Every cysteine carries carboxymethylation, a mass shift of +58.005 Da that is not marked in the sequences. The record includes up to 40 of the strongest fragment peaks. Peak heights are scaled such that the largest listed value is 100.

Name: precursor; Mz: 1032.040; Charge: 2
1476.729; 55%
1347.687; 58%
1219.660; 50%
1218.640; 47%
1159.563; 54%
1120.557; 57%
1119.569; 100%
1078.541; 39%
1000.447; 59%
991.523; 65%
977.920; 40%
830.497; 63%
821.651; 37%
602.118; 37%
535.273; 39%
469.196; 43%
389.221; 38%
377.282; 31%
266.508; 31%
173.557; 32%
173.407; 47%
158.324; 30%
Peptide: VVIFQEEVQCPTSLSVVK
Match probability: 0.90
Modified residues: only the fixed ones
Monoisotopic mass: 2062.0656 Da
Intensity explained: 41%
Bond coverage: 6 of 17
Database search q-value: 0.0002
Peak assignments: 389.221: internal IFQ, 830.497: y8, 991.523: y9, 1119.569: y10, 1218.640: y11, 1347.687: y12, 1476.729: y13

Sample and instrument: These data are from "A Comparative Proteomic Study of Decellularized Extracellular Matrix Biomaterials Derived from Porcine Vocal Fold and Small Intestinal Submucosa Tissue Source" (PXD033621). The material is from Sus scrofa. The sample: material: vocal fold; treatment: native (not decellularized). Protease used: trypsin. Measured on Orbitrap Fusion.